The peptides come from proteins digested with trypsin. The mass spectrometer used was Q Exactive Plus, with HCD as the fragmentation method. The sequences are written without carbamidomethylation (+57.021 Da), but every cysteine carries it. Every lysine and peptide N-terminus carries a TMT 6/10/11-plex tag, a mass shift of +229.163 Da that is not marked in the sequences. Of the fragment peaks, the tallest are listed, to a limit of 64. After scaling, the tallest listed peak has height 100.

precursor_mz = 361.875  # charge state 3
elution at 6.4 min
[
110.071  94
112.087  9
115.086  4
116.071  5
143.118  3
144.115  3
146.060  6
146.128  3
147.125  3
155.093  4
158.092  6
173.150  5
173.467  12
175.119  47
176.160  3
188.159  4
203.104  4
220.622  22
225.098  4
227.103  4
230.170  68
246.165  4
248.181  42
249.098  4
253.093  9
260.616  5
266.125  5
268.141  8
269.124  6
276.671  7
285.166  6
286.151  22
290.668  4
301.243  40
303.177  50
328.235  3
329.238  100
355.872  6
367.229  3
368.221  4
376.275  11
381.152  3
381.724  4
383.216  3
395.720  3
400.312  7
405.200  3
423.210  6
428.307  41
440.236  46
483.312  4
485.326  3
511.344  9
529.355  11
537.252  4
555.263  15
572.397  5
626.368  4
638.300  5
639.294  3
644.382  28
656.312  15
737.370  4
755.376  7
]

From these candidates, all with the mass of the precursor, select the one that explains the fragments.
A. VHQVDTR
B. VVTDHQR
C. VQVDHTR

The answer is B. Count of matched b and y ions: 3 for A, 11 for B and 3 for C.

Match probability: 0.99
Peak labels: 110.07 imm(H), 112.09 imm(R-NH3), 158.09 y1-NH3+, 175.12 y1+, 220.62 y3++, 225.10 internal DH-CO, 230.17 cleaved tag, 253.09 internal DH, 266.13 internal HQ, 285.17 y2-H2O+, 286.15 y2-NH3+, 301.24 a1+, 303.18 y2+, 329.24 b1+, 355.87 precursor-H2O+++, 381.15 internal DHQ, 400.31 a2+, 423.21 y3-NH3+, 428.31 b2+, 440.24 y3+, 511.34 b3-H2O+, 529.36 b3+, 537.25 y4-H2O+, 555.26 y4+, 626.37 b4-H2O+, 638.30 y5-H2O+, 644.38 b4+, 656.31 y5+, 737.37 y6-H2O+, 755.38 y6+